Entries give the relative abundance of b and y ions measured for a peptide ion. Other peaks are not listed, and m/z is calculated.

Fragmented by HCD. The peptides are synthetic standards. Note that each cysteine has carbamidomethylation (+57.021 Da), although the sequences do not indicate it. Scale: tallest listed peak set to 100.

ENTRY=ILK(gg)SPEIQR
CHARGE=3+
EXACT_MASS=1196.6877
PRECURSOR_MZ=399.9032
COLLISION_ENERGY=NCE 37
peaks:
175.12/53 "y1"
227.18/8 "b2"
235.16/1 "b3²⁺"
273.16/5 "y4²⁺"
303.18/38 "y2"
321.68/12 "y5²⁺"
327.20/1 "b5²⁺"
416.26/74 "y3"
469.31/5 "b3"
486.27/2 "y7²⁺"
545.30/36 "y4"
556.35/3 "b4"
642.36/100 "y5"
729.39/71 "y6"
971.53/4 "y7"

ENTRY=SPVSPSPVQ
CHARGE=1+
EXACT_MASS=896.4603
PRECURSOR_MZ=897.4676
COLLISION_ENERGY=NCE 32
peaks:
147.08/23 "y1"
185.09/17 "b2"
246.14/7 "y2"
284.16/24 "b3"
343.20/100 "y3"
371.19/30 "b4"
430.23/19 "y4"
468.25/20 "b5"
527.28/78 "y5"
555.28/22 "b6"
614.31/32 "y6"
652.33/2 "b7"
751.40/12 "b8"
810.44/6 "y8"

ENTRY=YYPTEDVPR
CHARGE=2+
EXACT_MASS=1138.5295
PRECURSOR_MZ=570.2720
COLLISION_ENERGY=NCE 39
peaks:
175.12/18 "y1"
272.17/31 "y2"
327.13/3 "b2"
371.24/74 "y3"
407.21/16 "y7²⁺"
486.27/29 "y4"
615.31/44 "y5"
716.36/83 "y6"
813.41/100 "y7"
976.47/2 "y8"

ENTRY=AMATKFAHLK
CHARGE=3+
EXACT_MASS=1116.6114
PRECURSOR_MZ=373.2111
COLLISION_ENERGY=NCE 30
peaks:
147.11/54 "y1"
203.08/31 "b2"
260.20/28 "y2"
274.12/2 "b3"
372.23/29 "y6²⁺"
397.26/25 "y3"
422.76/32 "y7²⁺"
458.27/42 "y8²⁺"
468.29/27 "y4"
486.26/2 "b9²⁺"
523.79/13 "y9²⁺"
615.36/100 "y5"
743.46/43 "y6"
844.50/17 "y7"
915.54/4 "y8"

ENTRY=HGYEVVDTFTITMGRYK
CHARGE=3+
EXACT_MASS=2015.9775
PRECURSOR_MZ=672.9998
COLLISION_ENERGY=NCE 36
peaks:
147.11/20 "y1"
195.09/21 "b2"
358.15/12 "b3"
378.20/10 "y6²⁺"
451.21/4 "b8²⁺"
487.19/27 "b4"
523.30/26 "y4"
586.26/67 "b5"
609.32/4 "y10²⁺"
654.34/32 "y5"
685.33/36 "b6"
755.39/100 "y6"
800.36/43 "b7"
868.47/44 "y7"
901.41/21 "b8"
969.52/45 "y8"
1048.47/5 "b9"
1116.59/10 "y9"